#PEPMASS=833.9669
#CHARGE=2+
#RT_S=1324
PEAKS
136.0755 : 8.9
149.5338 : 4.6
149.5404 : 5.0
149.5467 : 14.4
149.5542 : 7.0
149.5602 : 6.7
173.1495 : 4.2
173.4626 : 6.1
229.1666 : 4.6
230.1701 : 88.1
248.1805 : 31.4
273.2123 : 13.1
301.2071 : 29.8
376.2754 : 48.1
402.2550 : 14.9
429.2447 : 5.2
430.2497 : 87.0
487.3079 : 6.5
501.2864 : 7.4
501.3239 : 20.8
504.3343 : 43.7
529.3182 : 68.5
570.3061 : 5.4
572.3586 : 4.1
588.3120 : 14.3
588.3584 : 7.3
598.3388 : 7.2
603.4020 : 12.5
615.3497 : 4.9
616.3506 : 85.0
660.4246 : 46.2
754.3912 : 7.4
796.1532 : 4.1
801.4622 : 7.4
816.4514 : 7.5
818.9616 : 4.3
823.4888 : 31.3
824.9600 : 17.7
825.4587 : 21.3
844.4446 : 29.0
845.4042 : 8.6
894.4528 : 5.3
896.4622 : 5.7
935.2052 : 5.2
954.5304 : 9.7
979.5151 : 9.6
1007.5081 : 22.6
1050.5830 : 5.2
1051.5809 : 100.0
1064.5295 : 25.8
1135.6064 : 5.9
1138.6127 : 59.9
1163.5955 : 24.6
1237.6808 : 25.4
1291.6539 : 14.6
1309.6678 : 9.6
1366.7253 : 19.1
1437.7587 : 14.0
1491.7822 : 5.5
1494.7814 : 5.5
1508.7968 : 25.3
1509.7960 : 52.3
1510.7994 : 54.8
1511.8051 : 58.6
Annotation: 1051.58 is y7 | 230.17 is whole tag | 430.25 is b2 | 616.35 is b4 | 529.32 is b3 | 1138.61 is y8 | 376.28 is y1 | 660.42 is y4 | 504.33 is y2 | 823.49 is y5 | 301.21 is b1 | 844.44 is b6 | 1064.53 is b8 | 1237.68 is y9 | 1163.60 is b9 | 1007.51 is b7 | 825.46 is precursor-NH3^2 | 501.32 is a3 | 1366.73 is y10 | 824.96 is precursor-H2O^2 | 402.26 is a2 | 1291.65 is b10 | 273.21 is a1 | 603.40 is y3 | 954.53 is y6 | 979.52 is a7 | 136.08 is Y immonium | 816.45 is a6 | 588.36 is a4 | 598.34 is b4-H2O | 487.31 is y2-NH3 | 1135.61 is a9
Candidates: {"[+229.1629]-AEVSPMYGVQK[+229.1629]": 0.99}
PTMs: a TMT 6/10/11-plex tag on the N-terminus and a TMT 6/10/11-plex tag on K11 | Chemical formula: C69[13C]8H125N15[15N]2O21S | Mass error: +1.6 ppm | Cleavages seen: 10 of 10 | Measured neutral mass: 1665.919 Da

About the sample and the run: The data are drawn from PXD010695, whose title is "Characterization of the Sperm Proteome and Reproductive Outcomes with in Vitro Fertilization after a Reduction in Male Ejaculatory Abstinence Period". Sample from Homo sapiens. Experimental condition: material: sperm from semen; clinical group: normal. Proteolytic enzyme: trypsin. Instrument = Orbitrap Fusion; fragmentation = HCD.